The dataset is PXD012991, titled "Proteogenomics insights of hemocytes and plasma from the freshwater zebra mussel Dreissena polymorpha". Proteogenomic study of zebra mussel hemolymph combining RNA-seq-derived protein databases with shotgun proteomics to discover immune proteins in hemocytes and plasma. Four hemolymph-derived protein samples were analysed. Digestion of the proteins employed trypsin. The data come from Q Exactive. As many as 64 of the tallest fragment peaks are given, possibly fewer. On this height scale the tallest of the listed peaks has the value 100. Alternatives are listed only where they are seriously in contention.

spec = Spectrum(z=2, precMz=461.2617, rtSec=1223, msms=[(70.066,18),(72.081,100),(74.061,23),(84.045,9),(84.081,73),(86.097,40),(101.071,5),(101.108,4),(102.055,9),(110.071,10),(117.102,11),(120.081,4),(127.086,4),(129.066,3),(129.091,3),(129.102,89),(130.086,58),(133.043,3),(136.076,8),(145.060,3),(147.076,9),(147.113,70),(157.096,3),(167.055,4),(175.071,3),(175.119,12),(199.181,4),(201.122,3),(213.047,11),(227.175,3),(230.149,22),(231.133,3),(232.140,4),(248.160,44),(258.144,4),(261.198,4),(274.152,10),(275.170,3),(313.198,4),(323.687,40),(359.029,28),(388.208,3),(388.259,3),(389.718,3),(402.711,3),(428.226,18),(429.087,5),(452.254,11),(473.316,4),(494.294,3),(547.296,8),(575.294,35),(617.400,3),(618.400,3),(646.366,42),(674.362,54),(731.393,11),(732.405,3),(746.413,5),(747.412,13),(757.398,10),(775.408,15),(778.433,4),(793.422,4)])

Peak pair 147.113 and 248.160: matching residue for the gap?
Measured gap 101.047 versus residue mass 101.048: a match to threonine (T).

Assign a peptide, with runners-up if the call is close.
VGRDFVTK
Probability correct: 0.99

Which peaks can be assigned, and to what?
imm. V (72.08), imm. T (74.06), imm. K-NH3 (84.08), imm. K (101.11), imm. F (120.08), a2 (129.10), y1-NH3 (130.09), y1 (147.11), b2 (157.10), int. VT (201.12), y2-H2O (230.15), y2-NH3 (231.13), y2 (248.16), b3 (313.20), b7 2+ (388.21), b4 (428.23), precursor-H2O 2+ (452.25), y4 (494.29), a5 (547.30), b5 (575.29), a6 (646.37), b6 (674.36), y6-H2O (747.41), b7-H2O (757.40), b7 (775.41)

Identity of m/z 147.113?
The peak at m/z 147.113 is the ion y1, which here means the last residue (K), charge 1+.

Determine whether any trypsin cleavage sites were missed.
1 found, after R3.

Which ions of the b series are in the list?
b2, b3, b4, b5, b6 and b7.